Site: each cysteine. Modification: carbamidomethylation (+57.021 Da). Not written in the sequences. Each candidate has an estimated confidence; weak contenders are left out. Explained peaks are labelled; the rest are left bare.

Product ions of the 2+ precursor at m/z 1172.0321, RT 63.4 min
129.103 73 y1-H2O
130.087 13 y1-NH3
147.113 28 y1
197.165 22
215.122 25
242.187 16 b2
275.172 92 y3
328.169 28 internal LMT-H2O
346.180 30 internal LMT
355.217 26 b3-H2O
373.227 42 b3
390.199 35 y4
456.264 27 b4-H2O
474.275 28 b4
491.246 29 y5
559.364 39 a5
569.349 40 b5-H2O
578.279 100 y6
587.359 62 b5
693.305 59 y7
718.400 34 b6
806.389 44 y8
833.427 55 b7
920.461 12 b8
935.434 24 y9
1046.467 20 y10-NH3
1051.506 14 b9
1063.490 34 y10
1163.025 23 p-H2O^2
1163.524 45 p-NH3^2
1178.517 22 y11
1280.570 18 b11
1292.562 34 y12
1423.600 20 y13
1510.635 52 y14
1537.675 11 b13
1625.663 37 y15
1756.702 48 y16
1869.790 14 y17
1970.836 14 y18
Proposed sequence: KLMTIMDSMNDQELDSTDGAK (prob. 0.99)
Elemental formula: C94H159N25O38S3
Theoretical neutral mass: 2342.0440 Da
Precursor error: +2.4 ppm
Intensity explained: 97%
Taxon: Homo sapiens
Neutral mass: 2342.050 Da

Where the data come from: Species sampled: Homo sapiens. Sample details: material: bladder tissue; method: LC-MS/MS, Q Exactive HF. Digestion of the proteins employed trypsin. The fragmentation method was HCD.